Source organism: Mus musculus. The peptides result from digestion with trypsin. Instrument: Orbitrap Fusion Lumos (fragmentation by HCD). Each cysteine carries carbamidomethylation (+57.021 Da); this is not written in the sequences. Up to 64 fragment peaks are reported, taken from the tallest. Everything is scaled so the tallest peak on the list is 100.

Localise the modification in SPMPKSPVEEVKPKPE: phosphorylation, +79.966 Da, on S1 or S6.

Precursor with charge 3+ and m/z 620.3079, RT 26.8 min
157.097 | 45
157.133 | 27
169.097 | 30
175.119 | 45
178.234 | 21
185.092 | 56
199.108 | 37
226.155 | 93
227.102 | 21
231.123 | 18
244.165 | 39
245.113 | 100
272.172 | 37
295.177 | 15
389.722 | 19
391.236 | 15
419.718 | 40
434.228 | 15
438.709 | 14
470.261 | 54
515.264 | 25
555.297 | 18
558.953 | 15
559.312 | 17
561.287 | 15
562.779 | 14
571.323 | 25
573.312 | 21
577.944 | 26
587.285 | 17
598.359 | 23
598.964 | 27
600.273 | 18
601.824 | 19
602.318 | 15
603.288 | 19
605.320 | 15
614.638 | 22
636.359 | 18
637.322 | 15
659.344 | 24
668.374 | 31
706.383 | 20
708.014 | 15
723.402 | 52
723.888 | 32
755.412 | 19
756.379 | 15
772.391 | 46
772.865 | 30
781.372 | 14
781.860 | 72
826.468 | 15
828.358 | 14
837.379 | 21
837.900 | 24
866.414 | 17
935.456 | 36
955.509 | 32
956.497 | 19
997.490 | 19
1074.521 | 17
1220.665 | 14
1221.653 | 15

A modification at S6 accounts for b(2) at 185.092 and y(13) 2+ at 772.391, whereas one at S1 does not. The position is S6, as in SPMPKS(ph)PVEEVKPKPE.

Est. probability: 99%
Peak annotations:
- a(2), 157.10
- b(2), 185.09
- y(2)-H2O, 227.10
- y(2), 245.11
- y(4), 470.26
- y(13) 3+, 515.26
- y(5), 598.36
- y(13)-H3PO4 2+, 723.40
- y(13) 2+, 772.39
- y(7), 826.47
- y(8), 955.51